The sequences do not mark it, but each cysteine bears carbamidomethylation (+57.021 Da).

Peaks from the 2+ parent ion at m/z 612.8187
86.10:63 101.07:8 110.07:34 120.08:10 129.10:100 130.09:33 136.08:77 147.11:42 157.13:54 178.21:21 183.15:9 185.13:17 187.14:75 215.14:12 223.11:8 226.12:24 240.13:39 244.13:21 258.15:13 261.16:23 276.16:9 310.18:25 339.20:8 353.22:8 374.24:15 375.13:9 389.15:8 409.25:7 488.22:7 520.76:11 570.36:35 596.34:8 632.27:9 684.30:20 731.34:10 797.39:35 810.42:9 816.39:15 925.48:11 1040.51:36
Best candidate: AIDKLCDVYK (confidence 0.99)
Mods: only the fixed ones; Chemical formula: C54H89N13O17S; Calculated mass: 1223.6220 Da; Precursor mass error: +0.7 ppm; Explained intensity: 60%; Bonds covered: 7 of 9; Observed mass: 1223.623 Da; Residues the ladder does not order: A1-I2, C6-D7
Peak identities:
86.10	immonium L/I
129.10	y1-18
130.09	y1-17
136.08	immonium Y
147.11	y1
157.13	a2
185.13	b2
244.13	internal-DK
310.18	y2
375.13	internal-CDV
389.15	internal-LCD
409.25	y3
488.22	internal-LCDV
520.76	y8^2
684.30	y5
797.39	y6
816.39	b7
925.48	y7
1040.51	y8

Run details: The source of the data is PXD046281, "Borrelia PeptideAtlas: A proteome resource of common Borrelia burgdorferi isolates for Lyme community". Sample origin: Borreliella burgdorferi. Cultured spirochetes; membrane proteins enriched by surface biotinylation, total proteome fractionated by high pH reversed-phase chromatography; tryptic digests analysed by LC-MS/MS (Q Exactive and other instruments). Conditions of this sample: run type: fraction series; strain: B31-5A4; extract: total proteome, high pH reversed-phase fractionation; fraction: fraction 1.